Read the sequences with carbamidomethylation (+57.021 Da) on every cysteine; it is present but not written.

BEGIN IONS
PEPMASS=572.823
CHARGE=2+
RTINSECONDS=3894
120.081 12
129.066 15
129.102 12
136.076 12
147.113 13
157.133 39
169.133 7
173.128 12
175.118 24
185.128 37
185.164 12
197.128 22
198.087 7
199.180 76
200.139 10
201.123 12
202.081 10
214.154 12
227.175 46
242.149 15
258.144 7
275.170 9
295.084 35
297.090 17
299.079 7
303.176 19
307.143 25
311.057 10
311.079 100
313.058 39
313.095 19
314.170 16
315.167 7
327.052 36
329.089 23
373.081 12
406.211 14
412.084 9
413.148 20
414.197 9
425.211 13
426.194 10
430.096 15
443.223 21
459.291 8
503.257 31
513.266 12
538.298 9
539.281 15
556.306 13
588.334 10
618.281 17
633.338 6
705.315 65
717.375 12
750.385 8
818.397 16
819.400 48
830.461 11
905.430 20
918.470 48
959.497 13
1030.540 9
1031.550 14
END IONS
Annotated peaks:
147.11  y1 +K
307.14  y2 +C
406.21  y3 +V
633.34  y5 +NL
819.40  y7 +GE
918.47  y8 +V
1031.55  y9 +L
227.18  b2 +IL
129.10  y1-H2O
199.18  a2
414.20  internal-GENL
Assignment: ILVGENLVCK
ID confidence: 99%
PTMs: only the fixed ones | Bonds covered: 7 of 9 | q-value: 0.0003 | Cleavage: one end was not made by the enzyme

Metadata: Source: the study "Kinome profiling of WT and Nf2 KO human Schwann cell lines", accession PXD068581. The sample was sourced from Homo sapiens. Proteins were subjected to digestion with trypsin. Tandem mass spectra were obtained on Q Exactive HF by means of HCD fragmentation.